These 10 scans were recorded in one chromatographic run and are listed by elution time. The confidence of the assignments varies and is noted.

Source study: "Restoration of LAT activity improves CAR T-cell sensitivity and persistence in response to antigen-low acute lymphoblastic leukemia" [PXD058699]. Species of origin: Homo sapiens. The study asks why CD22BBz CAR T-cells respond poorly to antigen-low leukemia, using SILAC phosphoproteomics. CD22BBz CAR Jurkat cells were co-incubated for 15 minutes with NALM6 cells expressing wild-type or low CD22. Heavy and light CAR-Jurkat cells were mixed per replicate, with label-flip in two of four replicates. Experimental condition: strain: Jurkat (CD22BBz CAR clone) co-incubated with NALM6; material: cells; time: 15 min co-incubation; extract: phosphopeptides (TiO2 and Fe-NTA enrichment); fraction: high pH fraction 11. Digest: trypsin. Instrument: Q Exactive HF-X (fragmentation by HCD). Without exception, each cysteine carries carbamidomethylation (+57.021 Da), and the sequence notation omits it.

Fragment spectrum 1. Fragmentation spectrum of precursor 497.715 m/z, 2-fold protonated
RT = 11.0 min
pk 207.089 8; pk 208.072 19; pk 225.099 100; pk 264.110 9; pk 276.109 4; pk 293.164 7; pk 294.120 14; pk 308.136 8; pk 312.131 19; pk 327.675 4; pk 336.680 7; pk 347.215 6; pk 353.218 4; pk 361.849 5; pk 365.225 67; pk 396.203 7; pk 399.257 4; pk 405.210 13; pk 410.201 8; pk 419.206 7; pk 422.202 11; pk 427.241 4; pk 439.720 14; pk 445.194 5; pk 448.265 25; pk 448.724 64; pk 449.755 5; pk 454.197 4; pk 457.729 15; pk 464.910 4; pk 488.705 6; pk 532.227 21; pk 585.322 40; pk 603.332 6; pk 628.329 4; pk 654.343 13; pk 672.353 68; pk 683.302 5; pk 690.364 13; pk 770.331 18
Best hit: SHSHT(+79.97)PSR(+6.02) - very high, 98%
Modified residues: phosphorylation on T5 and a heavy SILAC label on R8; Intensity explained: 74%; Taxon: Homo sapiens; Measured neutral mass: 993.415 Da; Stretches of unproven order: H4-T5, P6-R8
Assigned peaks:
pk 207.089 8 [b(2)-H2O]; pk 208.072 19 [none]; pk 225.099 100 [b(2)]; pk 264.110 9 [none]; pk 276.109 4 [none]; pk 293.164 7 [y(5)-H3PO4++]; pk 294.120 14 [b(3)-H2O]; pk 308.136 8 [none]; pk 312.131 19 [b(3)]; pk 327.675 4 [none]; pk 336.680 7 [y(6)-H3PO4++]; pk 347.215 6 [y(3)-H2O]; pk 353.218 4 [none]; pk 361.849 5 [none]; pk 365.225 67 [y(3)]; pk 396.203 7 [none]; pk 399.257 4 [none]; pk 405.210 13 [y(7)-H3PO4++]; pk 410.201 8 [none]; pk 419.206 7 [none]; pk 422.202 11 [none]; pk 427.241 4 [none]; pk 439.720 14 [none]; pk 445.194 5 [y(7)-H2O++]; pk 448.265 25 [y(4)-H3PO4]; pk 448.724 64 [precursor-H3PO4++]; pk 449.755 5 [none]; pk 454.197 4 [y(7)++]; pk 457.729 15 [none]; pk 464.910 4 [none]; pk 488.705 6 [precursor-H2O++]; pk 532.227 21 [b(5)-H3PO4]; pk 585.322 40 [y(5)-H3PO4]; pk 603.332 6 [none]; pk 628.329 4 [none]; pk 654.343 13 [none]; pk 672.353 68 [y(6)-H3PO4]; pk 683.302 5 [y(5)]; pk 690.364 13 [none]; pk 770.331 18 [y(6)]

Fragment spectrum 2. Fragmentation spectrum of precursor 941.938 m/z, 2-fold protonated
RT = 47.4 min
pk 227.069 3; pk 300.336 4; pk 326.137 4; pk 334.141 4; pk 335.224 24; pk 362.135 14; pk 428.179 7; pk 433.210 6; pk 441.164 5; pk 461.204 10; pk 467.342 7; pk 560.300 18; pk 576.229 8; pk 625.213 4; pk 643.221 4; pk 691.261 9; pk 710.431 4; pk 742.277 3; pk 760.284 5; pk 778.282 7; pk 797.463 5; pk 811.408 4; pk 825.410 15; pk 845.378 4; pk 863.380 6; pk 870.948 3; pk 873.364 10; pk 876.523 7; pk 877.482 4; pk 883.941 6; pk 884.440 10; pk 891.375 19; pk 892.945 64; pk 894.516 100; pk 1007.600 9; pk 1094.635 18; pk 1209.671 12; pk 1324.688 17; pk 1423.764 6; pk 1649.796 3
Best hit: YS(+79.97)EVDDSLPSGGEK(+4.03)PSK(+4.03) - very high, 99%
Modified residues: phosphorylation on S2, a SILAC label on K14 and a SILAC label on K17; Intensity explained: 76%; Taxon: Homo sapiens; Measured neutral mass: 1881.861 Da; Stretches of unproven order: Y1-E3, G11-E13, P15-K17
Assigned peaks:
pk 227.069 3 [none]; pk 300.336 4 [none]; pk 326.137 4 [none]; pk 334.141 4 [none]; pk 335.224 24 [y(3)]; pk 362.135 14 [b(3)-H3PO4]; pk 428.179 7 [int(PSGGE)]; pk 433.210 6 [none]; pk 441.164 5 [none]; pk 461.204 10 [b(4)-H3PO4]; pk 467.342 7 [y(4)]; pk 560.300 18 [int(PSGGEK(+4.03))]; pk 576.229 8 [b(5)-H3PO4]; pk 625.213 4 [none]; pk 643.221 4 [none]; pk 691.261 9 [b(6)-H3PO4]; pk 710.431 4 [y(7)]; pk 742.277 3 [none]; pk 760.284 5 [none]; pk 778.282 7 [none]; pk 797.463 5 [y(8)]; pk 811.408 4 [y(16)-H3PO4++]; pk 825.410 15 [none]; pk 845.378 4 [none]; pk 863.380 6 [none]; pk 870.948 3 [none]; pk 873.364 10 [none]; pk 876.523 7 [none]; pk 877.482 4 [y(9)-NH3]; pk 883.941 6 [none]; pk 884.440 10 [none]; pk 891.375 19 [b(8)-H3PO4]; pk 892.945 64 [precursor-H3PO4++]; pk 894.516 100 [y(9)]; pk 1007.600 9 [y(10)]; pk 1094.635 18 [y(11)]; pk 1209.671 12 [y(12)]; pk 1324.688 17 [y(13)]; pk 1423.764 6 [y(14)]; pk 1649.796 3 [none]

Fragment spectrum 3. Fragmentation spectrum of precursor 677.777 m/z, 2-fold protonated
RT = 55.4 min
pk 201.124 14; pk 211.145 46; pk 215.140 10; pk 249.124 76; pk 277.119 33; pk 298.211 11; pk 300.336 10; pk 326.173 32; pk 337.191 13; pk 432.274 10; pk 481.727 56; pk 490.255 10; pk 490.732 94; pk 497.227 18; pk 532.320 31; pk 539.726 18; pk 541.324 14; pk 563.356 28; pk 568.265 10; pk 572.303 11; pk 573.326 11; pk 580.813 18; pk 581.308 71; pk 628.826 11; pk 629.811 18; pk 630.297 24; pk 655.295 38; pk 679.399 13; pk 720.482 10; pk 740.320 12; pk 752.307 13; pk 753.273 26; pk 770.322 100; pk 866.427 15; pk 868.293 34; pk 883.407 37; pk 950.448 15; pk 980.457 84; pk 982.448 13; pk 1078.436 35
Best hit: FEPLDSACSS(+79.97)R(+6.02) - low, 55%; else FEPLDSACS(+79.97)SR(+6.02) - low, 45%
Localization is not certain.
Taxon: Homo sapiens; Measured neutral mass: 1353.539 Da
Assigned peaks (first sequence):
pk 201.124 14 [none]; pk 211.145 46 [int(PL)]; pk 215.140 10 [none]; pk 249.124 76 [a(2)]; pk 277.119 33 [b(2)]; pk 298.211 11 [none]; pk 300.336 10 [none]; pk 326.173 32 [int(PLD)]; pk 337.191 13 [y(3)-H3PO4]; pk 432.274 10 [none]; pk 481.727 56 [none]; pk 490.255 10 [none]; pk 490.732 94 [y(9)-H3PO4++]; pk 497.227 18 [y(4)-H3PO4]; pk 532.320 31 [none]; pk 539.726 18 [y(9)++]; pk 541.324 14 [none]; pk 563.356 28 [none]; pk 568.265 10 [y(5)-H3PO4]; pk 572.303 11 [none]; pk 573.326 11 [none]; pk 580.813 18 [none]; pk 581.308 71 [none]; pk 628.826 11 [none]; pk 629.811 18 [none]; pk 630.297 24 [none]; pk 655.295 38 [y(6)-H3PO4]; pk 679.399 13 [none]; pk 720.482 10 [none]; pk 740.320 12 [none]; pk 752.307 13 [none]; pk 753.273 26 [y(6)]; pk 770.322 100 [y(7)-H3PO4]; pk 866.427 15 [none]; pk 868.293 34 [y(7)]; pk 883.407 37 [y(8)-H3PO4]; pk 950.448 15 [none]; pk 980.457 84 [y(9)-H3PO4]; pk 982.448 13 [none]; pk 1078.436 35 [y(9)]

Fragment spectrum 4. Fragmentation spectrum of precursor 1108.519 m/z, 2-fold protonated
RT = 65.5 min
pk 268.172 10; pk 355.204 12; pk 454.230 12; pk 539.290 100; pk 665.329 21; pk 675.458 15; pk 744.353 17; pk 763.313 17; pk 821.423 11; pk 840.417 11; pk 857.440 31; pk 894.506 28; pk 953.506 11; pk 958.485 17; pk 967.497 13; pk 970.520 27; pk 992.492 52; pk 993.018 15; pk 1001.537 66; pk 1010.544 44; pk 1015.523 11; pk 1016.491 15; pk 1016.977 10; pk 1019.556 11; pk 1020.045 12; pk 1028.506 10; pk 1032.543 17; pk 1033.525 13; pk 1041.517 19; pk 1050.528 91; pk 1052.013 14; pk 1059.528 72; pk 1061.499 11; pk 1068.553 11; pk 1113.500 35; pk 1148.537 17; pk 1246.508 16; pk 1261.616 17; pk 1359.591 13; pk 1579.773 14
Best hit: SPSSLSANIISS(+79.97)PK(+4.03)GS(+79.97)PSSSR(+6.02) - very high, 99%
Modified residues: phosphorylation on S12, a SILAC label on K14, phosphorylation on S16 and a heavy SILAC label on R21; Intensity explained: 56%; Taxon: Homo sapiens; Measured neutral mass: 2215.023 Da; Stretches of unproven order: S1-P2, S3-N8, S11-S12, P13-K14, G15-S16, P17-S18, S20-R21
Assigned peaks:
pk 268.172 10 [y(2)]; pk 355.204 12 [y(3)]; pk 454.230 12 [b(5)-H2O]; pk 539.290 100 [y(5)]; pk 665.329 21 [y(7)-H3PO4]; pk 675.458 15 [none]; pk 744.353 17 [b(8)]; pk 763.313 17 [y(7)]; pk 821.423 11 [none]; pk 840.417 11 [b(9)-NH3]; pk 857.440 31 [b(9)]; pk 894.506 28 [y(9)-H3PO4]; pk 953.506 11 [b(10)-NH3]; pk 958.485 17 [none]; pk 967.497 13 [y(19)-H3PO4++]; pk 970.520 27 [b(10)]; pk 992.492 52 [y(9)]; pk 993.018 15 [none]; pk 1001.537 66 [none]; pk 1010.544 44 [none]; pk 1015.523 11 [none]; pk 1016.491 15 [y(19)++]; pk 1016.977 10 [none]; pk 1019.556 11 [none]; pk 1020.045 12 [none]; pk 1028.506 10 [none]; pk 1032.543 17 [none]; pk 1033.525 13 [none]; pk 1041.517 19 [none]; pk 1050.528 91 [none]; pk 1052.013 14 [none]; pk 1059.528 72 [precursor-H3PO4++]; pk 1061.499 11 [y(10)-H3PO4]; pk 1068.553 11 [none]; pk 1113.500 35 [none]; pk 1148.537 17 [y(11)-H3PO4]; pk 1246.508 16 [y(11)]; pk 1261.616 17 [y(12)-H3PO4]; pk 1359.591 13 [y(12)]; pk 1579.773 14 [b(16)-H3PO4]

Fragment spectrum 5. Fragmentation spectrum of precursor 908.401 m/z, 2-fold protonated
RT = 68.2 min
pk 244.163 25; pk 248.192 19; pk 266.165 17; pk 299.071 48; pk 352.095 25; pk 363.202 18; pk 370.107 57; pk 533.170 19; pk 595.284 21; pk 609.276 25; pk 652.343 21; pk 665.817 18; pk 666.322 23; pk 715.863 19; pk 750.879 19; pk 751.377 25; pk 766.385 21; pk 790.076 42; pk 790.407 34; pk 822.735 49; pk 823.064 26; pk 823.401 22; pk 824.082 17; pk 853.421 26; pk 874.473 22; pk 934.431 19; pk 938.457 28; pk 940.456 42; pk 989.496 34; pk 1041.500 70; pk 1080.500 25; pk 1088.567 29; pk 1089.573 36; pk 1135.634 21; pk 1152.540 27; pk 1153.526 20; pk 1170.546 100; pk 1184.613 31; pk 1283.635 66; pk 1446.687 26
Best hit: NDPSYS(+79.97)K(+4.03)SSNNNGSVR(+6.02) - low, 40%; else NDPS(+79.97)YSK(+4.03)SSNNNGSVR(+6.02) - very low, 20%; else NDPSY(+79.97)SK(+4.03)SSNNNGSVR(+6.02) - very low, 15%; else NDPSYSK(+4.03)S(+79.97)SNNNGSVR(+6.02) - very low, 5%
Localization is not certain.
Measured neutral mass: 1814.787 Da
Assigned peaks (first sequence):
pk 244.163 25 [none]; pk 248.192 19 [none]; pk 266.165 17 [none]; pk 299.071 48 [none]; pk 352.095 25 [none]; pk 363.202 18 [none]; pk 370.107 57 [none]; pk 533.170 19 [none]; pk 595.284 21 [none]; pk 609.276 25 [none]; pk 652.343 21 [y(6)]; pk 665.817 18 [none]; pk 666.322 23 [none]; pk 715.863 19 [none]; pk 750.879 19 [none]; pk 751.377 25 [none]; pk 766.385 21 [y(7)]; pk 790.076 42 [none]; pk 790.407 34 [none]; pk 822.735 49 [none]; pk 823.064 26 [none]; pk 823.401 22 [none]; pk 824.082 17 [none]; pk 853.421 26 [y(8)]; pk 874.473 22 [none]; pk 934.431 19 [none]; pk 938.457 28 [none]; pk 940.456 42 [y(9)]; pk 989.496 34 [none]; pk 1041.500 70 [none]; pk 1080.500 25 [none]; pk 1088.567 29 [none]; pk 1089.573 36 [none]; pk 1135.634 21 [none]; pk 1152.540 27 [none]; pk 1153.526 20 [none]; pk 1170.546 100 [none]; pk 1184.613 31 [none]; pk 1283.635 66 [none]; pk 1446.687 26 [none]

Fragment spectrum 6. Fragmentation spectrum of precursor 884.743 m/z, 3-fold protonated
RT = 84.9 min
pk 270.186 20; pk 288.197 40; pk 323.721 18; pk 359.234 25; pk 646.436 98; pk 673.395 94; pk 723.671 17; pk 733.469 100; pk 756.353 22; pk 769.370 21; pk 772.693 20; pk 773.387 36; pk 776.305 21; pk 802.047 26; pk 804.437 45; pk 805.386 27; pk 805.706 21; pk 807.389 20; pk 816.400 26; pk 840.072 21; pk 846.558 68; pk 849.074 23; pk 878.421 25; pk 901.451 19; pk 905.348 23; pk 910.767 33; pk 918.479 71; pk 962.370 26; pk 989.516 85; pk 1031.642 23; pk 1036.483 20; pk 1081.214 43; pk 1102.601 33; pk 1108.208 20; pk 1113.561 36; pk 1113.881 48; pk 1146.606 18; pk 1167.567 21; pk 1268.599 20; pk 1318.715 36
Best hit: FR(+6.02)S(+79.97)PSDEGPGSMGDDGQLSPGVLVR(+6.02) - moderate, 75%; else FR(+6.02)SPS(+79.97)DEGPGSMGDDGQLSPGVLVR(+6.02) - very low, 15%
Localization is not certain.
Taxon: Homo sapiens; Measured neutral mass: 2651.207 Da
Assigned peaks (first sequence):
pk 270.186 20 [none]; pk 288.197 40 [none]; pk 323.721 18 [y(6)++]; pk 359.234 25 [none]; pk 646.436 98 [y(6)]; pk 673.395 94 [none]; pk 723.671 17 [none]; pk 733.469 100 [y(7)]; pk 756.353 22 [none]; pk 769.370 21 [none]; pk 772.693 20 [none]; pk 773.387 36 [none]; pk 776.305 21 [b(6)]; pk 802.047 26 [none]; pk 804.437 45 [none]; pk 805.386 27 [none]; pk 805.706 21 [none]; pk 807.389 20 [none]; pk 816.400 26 [none]; pk 840.072 21 [none]; pk 846.558 68 [y(8)]; pk 849.074 23 [none]; pk 878.421 25 [none]; pk 901.451 19 [none]; pk 905.348 23 [b(7)]; pk 910.767 33 [none]; pk 918.479 71 [none]; pk 962.370 26 [b(8)]; pk 989.516 85 [none]; pk 1031.642 23 [y(10)]; pk 1036.483 20 [none]; pk 1081.214 43 [none]; pk 1102.601 33 [none]; pk 1108.208 20 [none]; pk 1113.561 36 [none]; pk 1113.881 48 [none]; pk 1146.606 18 [none]; pk 1167.567 21 [none]; pk 1268.599 20 [none]; pk 1318.715 36 [y(13)]

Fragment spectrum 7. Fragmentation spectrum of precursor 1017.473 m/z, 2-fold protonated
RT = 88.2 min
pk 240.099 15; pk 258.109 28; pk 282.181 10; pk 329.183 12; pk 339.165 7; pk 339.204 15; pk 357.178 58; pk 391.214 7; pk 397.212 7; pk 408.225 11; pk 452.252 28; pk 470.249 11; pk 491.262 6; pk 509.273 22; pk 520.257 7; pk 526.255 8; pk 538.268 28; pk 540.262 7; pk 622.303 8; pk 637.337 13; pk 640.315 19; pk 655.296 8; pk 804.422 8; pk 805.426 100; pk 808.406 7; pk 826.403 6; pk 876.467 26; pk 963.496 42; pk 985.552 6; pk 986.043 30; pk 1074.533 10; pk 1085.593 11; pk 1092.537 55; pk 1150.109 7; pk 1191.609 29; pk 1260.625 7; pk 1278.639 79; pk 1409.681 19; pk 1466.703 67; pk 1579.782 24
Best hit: TSS(+79.97)VLGMSVESAPAVEEEK(+4.03) - low, 60%; else TS(+79.97)SVLGMSVESAPAVEEEK(+4.03) - very low, 30%; else T(+79.97)SSVLGMSVESAPAVEEEK(+4.03) - very low, 10%
Localization is not certain.
Taxon: Homo sapiens; Measured neutral mass: 2032.931 Da
Assigned peaks (first sequence):
pk 240.099 15 [none]; pk 258.109 28 [b(3)-H3PO4]; pk 282.181 10 [none]; pk 329.183 12 [none]; pk 339.165 7 [none]; pk 339.204 15 [int(APAV)]; pk 357.178 58 [b(4)-H3PO4]; pk 391.214 7 [y(3)-H2O]; pk 397.212 7 [int(PAVE)]; pk 408.225 11 [none]; pk 452.252 28 [none]; pk 470.249 11 [none]; pk 491.262 6 [none]; pk 509.273 22 [none]; pk 520.257 7 [y(4)-H2O]; pk 526.255 8 [int(PAVEE)]; pk 538.268 28 [y(4)]; pk 540.262 7 [none]; pk 622.303 8 [none]; pk 637.337 13 [y(5)]; pk 640.315 19 [none]; pk 655.296 8 [int(PAVEEE)]; pk 804.422 8 [none]; pk 805.426 100 [y(7)]; pk 808.406 7 [none]; pk 826.403 6 [none]; pk 876.467 26 [y(8)]; pk 963.496 42 [y(9)]; pk 985.552 6 [none]; pk 986.043 30 [none]; pk 1074.533 10 [y(10)-H2O]; pk 1085.593 11 [none]; pk 1092.537 55 [y(10)]; pk 1150.109 7 [none]; pk 1191.609 29 [y(11)]; pk 1260.625 7 [y(12)-H2O]; pk 1278.639 79 [y(12)]; pk 1409.681 19 [y(13)]; pk 1466.703 67 [y(14)]; pk 1579.782 24 [y(15)]

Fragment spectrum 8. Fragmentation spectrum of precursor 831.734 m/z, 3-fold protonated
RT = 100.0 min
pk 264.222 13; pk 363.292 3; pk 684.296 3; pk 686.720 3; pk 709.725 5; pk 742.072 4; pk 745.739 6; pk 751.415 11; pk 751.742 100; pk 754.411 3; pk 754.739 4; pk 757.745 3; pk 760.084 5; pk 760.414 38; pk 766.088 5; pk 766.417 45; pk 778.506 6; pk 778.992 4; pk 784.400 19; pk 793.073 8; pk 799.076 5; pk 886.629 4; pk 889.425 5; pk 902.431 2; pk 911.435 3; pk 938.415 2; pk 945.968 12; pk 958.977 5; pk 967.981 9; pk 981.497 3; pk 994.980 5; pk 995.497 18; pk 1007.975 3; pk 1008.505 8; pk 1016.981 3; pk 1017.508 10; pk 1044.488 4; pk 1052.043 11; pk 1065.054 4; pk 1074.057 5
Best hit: TS(+79.97)S(+79.97)EEEDSR(+6.02)R(+6.02)EEPSLLLVLK(+4.03) - very low, 10%; else T(+79.97)SS(+79.97)EEEDSR(+6.02)R(+6.02)EEPSLLLVLK(+4.03) - very low, 10%; else T(+79.97)S(+79.97)SEEEDSR(+6.02)R(+6.02)EEPSLLLVLK(+4.03) - very low, 10%
Localization is not certain.
Measured neutral mass: 2492.180 Da
Assigned peaks (first sequence):
pk 264.222 13 [y(2)]; pk 363.292 3 [y(3)]; pk 684.296 3 [none]; pk 686.720 3 [y(17)+++]; pk 709.725 5 [none]; pk 742.072 4 [none]; pk 745.739 6 [none]; pk 751.415 11 [none]; pk 751.742 100 [none]; pk 754.411 3 [none]; pk 754.739 4 [none]; pk 757.745 3 [none]; pk 760.084 5 [none]; pk 760.414 38 [none]; pk 766.088 5 [none]; pk 766.417 45 [none]; pk 778.506 6 [y(13)++]; pk 778.992 4 [none]; pk 784.400 19 [none]; pk 793.073 8 [none]; pk 799.076 5 [precursor-H3PO4+++]; pk 886.629 4 [y(8)]; pk 889.425 5 [none]; pk 902.431 2 [none]; pk 911.435 3 [none]; pk 938.415 2 [none]; pk 945.968 12 [none]; pk 958.977 5 [none]; pk 967.981 9 [none]; pk 981.497 3 [none]; pk 994.980 5 [none]; pk 995.497 18 [none]; pk 1007.975 3 [none]; pk 1008.505 8 [none]; pk 1016.981 3 [b(17)-H3PO4++]; pk 1017.508 10 [none]; pk 1044.488 4 [none]; pk 1052.043 11 [none]; pk 1065.054 4 [none]; pk 1074.057 5 [none]

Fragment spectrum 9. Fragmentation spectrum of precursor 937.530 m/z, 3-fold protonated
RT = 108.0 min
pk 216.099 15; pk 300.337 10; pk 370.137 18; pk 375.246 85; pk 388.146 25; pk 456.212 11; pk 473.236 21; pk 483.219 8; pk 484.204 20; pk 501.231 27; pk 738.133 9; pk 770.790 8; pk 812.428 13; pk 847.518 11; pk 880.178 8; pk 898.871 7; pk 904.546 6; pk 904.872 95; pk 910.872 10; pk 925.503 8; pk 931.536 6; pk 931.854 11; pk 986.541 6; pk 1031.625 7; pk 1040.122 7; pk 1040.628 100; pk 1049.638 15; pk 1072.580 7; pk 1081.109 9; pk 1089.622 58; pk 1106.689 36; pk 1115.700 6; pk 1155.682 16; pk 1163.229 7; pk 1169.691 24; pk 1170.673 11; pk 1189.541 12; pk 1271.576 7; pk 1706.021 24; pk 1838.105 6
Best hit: GDTNIK(+4.03)PILQVINIR(+6.02)PITTGNS(+79.97)PPR(+6.02) - low, 55%
Measured neutral mass: 2809.568 Da
Assigned peaks:
pk 216.099 15 [int(TN)]; pk 300.337 10 [none]; pk 370.137 18 [b(4)-H2O]; pk 375.246 85 [y(3)]; pk 388.146 25 [b(4)]; pk 456.212 11 [none]; pk 473.236 21 [a(5)]; pk 483.219 8 [b(5)-H2O]; pk 484.204 20 [b(5)-NH3]; pk 501.231 27 [b(5)]; pk 738.133 9 [none]; pk 770.790 8 [none]; pk 812.428 13 [none]; pk 847.518 11 [none]; pk 880.178 8 [y(23)+++]; pk 898.871 7 [none]; pk 904.546 6 [none]; pk 904.872 95 [precursor-H3PO4+++]; pk 910.872 10 [none]; pk 925.503 8 [none]; pk 931.536 6 [precursor-H2O+++]; pk 931.854 11 [precursor-NH3+++]; pk 986.541 6 [none]; pk 1031.625 7 [none]; pk 1040.122 7 [none]; pk 1040.628 100 [b(19)-H2O++]; pk 1049.638 15 [b(19)++]; pk 1072.580 7 [none]; pk 1081.109 9 [y(19)-NH3++]; pk 1089.622 58 [y(19)++]; pk 1106.689 36 [y(20)-H3PO4++]; pk 1115.700 6 [none]; pk 1155.682 16 [y(20)++]; pk 1163.229 7 [y(21)-H3PO4++]; pk 1169.691 24 [b(22)-H3PO4++]; pk 1170.673 11 [none]; pk 1189.541 12 [none]; pk 1271.576 7 [none]; pk 1706.021 24 [none]; pk 1838.105 6 [none]

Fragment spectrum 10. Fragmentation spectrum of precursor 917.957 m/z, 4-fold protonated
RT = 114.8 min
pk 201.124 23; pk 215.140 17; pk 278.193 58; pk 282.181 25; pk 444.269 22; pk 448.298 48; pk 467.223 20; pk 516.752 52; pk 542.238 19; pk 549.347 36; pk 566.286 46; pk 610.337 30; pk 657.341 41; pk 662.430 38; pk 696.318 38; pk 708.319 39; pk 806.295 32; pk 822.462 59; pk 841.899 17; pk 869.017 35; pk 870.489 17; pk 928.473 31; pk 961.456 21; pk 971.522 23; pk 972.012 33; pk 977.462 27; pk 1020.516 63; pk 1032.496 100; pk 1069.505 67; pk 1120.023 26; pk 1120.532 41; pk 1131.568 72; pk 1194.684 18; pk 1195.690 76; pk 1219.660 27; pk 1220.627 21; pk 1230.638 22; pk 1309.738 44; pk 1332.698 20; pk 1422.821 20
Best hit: VDALHCPPAAVVTVTPSPEGVFSSLQAK(+4.03)PS(+79.97)PS(+79.97)PR(+6.02) - high, 90%
Modified residues: a SILAC label on K28, phosphorylation on S30, phosphorylation on S32 and a heavy SILAC label on R34; Intensity explained: 58%; Taxon: Homo sapiens; Measured neutral mass: 3667.799 Da; Stretches of unproven order: V1-C6, P7-A9, T13-V14, P16-S17, P18-K28, P29-S32, P33-R34
Assigned peaks:
pk 201.124 23 [int(VT)]; pk 215.140 17 [none]; pk 278.193 58 [y(2)]; pk 282.181 25 [none]; pk 444.269 22 [y(4)-H3PO4]; pk 448.298 48 [none]; pk 467.223 20 [none]; pk 516.752 52 [b(10)++]; pk 542.238 19 [none]; pk 549.347 36 [none]; pk 566.286 46 [b(11)++]; pk 610.337 30 [none]; pk 657.341 41 [b(13)-H2O++]; pk 662.430 38 [none]; pk 696.318 38 [b(6)]; pk 708.319 39 [y(6)-H3PO4]; pk 806.295 32 [y(6)]; pk 822.462 59 [none]; pk 841.899 17 [none]; pk 869.017 35 [none]; pk 870.489 17 [none]; pk 928.473 31 [y(17)-H3PO4++]; pk 961.456 21 [b(9)]; pk 971.522 23 [none]; pk 972.012 33 [none]; pk 977.462 27 [y(17)++]; pk 1020.516 63 [y(19)-H3PO4++]; pk 1032.496 100 [b(10)]; pk 1069.505 67 [y(19)++]; pk 1120.023 26 [y(20)++]; pk 1120.532 41 [y(20)++ isotope]; pk 1131.568 72 [b(11)]; pk 1194.684 18 [none]; pk 1195.690 76 [none]; pk 1219.660 27 [none]; pk 1220.627 21 [y(23)-H3PO4++]; pk 1230.638 22 [b(12)]; pk 1309.738 44 [none]; pk 1332.698 20 [none]; pk 1422.821 20 [none]